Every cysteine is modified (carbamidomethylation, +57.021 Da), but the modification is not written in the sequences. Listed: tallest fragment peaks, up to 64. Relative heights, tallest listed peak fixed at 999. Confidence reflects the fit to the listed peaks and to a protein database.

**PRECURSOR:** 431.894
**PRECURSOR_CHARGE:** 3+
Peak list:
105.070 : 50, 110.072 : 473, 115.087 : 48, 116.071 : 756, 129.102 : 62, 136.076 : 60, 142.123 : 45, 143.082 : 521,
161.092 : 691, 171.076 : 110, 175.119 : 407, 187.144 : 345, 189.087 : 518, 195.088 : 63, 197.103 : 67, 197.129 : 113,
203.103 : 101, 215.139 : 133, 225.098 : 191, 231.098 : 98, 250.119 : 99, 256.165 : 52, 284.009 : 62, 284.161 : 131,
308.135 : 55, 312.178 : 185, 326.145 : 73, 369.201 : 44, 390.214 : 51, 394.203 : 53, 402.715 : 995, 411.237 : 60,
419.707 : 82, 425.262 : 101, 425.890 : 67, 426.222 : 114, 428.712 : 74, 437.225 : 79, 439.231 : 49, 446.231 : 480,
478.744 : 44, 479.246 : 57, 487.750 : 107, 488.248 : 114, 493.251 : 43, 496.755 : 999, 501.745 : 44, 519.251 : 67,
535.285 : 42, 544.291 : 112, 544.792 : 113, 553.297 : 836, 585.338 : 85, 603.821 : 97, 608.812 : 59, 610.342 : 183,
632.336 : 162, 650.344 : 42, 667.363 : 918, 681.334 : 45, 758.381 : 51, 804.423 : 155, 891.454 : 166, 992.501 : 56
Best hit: STITSHGGQIHR
Match probability: 0.99
Elemental formula: C53H88N20O18; Source protein: Small ribosomal subunit protein bS6 (rpsF, Q2SWJ9); Protein positions: 27-38; Protein's organism: Burkholderia thailandensis; Measured neutral mass: 1292.660 Da; Order taken from the database: G8-Q9
Fragment annotation: {"y(9) 2+": 496.755, "y(7) 2+": 402.715, "y(6)": 667.363, "y(10) 2+": 553.297, "a(2)": 161.092, "b(2)": 189.087, "y(8) 2+": 446.231, "immonium H": 110.072, "y(1)": 175.119, "TI-CO internal": 187.144, "SH internal": 225.098, "y(2)": 312.178, "y(5)": 610.342, "y(8)": 891.454, "y(7)": 804.423, "TI internal": 215.139, "b(3)-H2O": 284.161, "prec-NH3 3+": 426.222, "y(9)-H2O 2+ iso1": 488.248, "TI-H2O internal": 197.129, "y(10)-H2O 2+ iso1": 544.792, "y(10)-H2O 2+": 544.291, "b(2)-H2O": 171.076, "y(9)-H2O 2+": 487.750, "y(3)": 425.262, "y(11) 2+": 603.821, "y(8)-H2O 2+": 437.225, "TSH internal": 326.145, "prec-H2O 3+": 425.890, "SH-CO internal": 197.103, "HG internal": 195.088, "y(9)": 992.501, "TSH-H2O internal": 308.135, "y(7)-NH3 2+": 394.203, "ITSH internal": 439.231, "y(10) 3+": 369.201}

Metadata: Species in the dataset: Homo sapiens and Burkholderia thailandensis. The study applies BONCAT labelling (azidonorleucine incorporated through an engineered methionyl-tRNA synthetase, then biotin click chemistry and streptavidin enrichment) to Burkholderia thailandensis. It profiles the bacterial proteome during infection of A549 human lung epithelial cells and compares it with bacterial monoculture in LB. Input lysates and enriched eluates were analysed, with three biological replicates per condition for the quantitative comparison. Conditions of this sample: extract: total lysate (input); fraction: gel band 9. The proteins were cleaved with trypsin. Spectrometer: Q Exactive.